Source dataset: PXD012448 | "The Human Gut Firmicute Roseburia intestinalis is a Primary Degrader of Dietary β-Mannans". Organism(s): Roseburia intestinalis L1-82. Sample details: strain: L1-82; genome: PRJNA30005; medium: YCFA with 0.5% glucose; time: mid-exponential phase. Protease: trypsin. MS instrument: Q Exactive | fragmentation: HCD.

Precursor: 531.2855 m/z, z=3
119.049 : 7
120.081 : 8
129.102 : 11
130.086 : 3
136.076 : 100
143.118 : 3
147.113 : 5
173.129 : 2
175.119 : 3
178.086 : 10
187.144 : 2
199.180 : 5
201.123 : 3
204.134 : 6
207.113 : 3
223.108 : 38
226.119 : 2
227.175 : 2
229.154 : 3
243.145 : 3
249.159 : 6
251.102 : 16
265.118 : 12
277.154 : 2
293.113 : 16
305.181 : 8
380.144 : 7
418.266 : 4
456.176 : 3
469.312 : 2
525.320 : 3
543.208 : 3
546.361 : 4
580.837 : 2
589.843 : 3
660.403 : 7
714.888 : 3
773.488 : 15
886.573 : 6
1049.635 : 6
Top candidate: YSYEYILNKLTGK, probability 99%
Mods: none
Formula: C75H114N16O22
Backbone bonds with an ion: 12 of 12
Order taken from the database: none
Ion assignments: 147.113: y(1), 204.134: y(2), 305.181: y(3), 418.266: y(4), 546.361: y(5), 660.403: y(6), 773.488: y(7), 886.573: y(8), 1049.635: y(9), 525.320: y(9) 2+, 589.843: y(10) 2+, 714.888: y(12) 2+, 251.102: b(2), 543.208: b(4), 129.102: y(1)-H2O, 130.086: y(1)-NH3, 201.123: y(4)-NH3 2+, 580.837: y(10)-H2O 2+, 223.108: a(2), 199.180: int. IL-CO, 227.175: int. IL, 243.145: int. NK, 249.159: int. YI-CO, 265.118: int. YE-CO, 277.154: int. YI, 293.113: int. YE, 380.144: int. SYE, 456.176: int. YEY, 469.312: int. ILNK, 136.076: immonium Y